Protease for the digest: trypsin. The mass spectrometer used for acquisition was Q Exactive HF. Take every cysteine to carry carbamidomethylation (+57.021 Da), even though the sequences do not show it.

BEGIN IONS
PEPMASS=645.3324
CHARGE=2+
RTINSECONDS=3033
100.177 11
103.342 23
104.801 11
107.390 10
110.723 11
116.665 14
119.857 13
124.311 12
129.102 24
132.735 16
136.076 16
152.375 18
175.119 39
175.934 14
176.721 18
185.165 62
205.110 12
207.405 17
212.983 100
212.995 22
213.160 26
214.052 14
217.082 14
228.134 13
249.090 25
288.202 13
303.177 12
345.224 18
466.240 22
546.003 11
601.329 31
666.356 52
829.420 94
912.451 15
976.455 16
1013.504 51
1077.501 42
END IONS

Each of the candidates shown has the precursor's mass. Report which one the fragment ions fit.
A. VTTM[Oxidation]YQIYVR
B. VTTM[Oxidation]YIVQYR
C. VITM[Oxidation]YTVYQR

C fits best. b and y ions that find a matching peak: 1 for A, 2 for B and 8 for C.

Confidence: very strong
Ion assignments: 829.420 y6, 185.165 a2, 666.356 y5, 1013.504 y8-CH4SO, 1077.501 y8, 175.119 y1, 213.160 b2, 249.090 internal TM[Oxidation], 466.240 y3, 976.455 y7, 136.076 immonium Y, 912.451 y7-CH4SO, 303.177 y2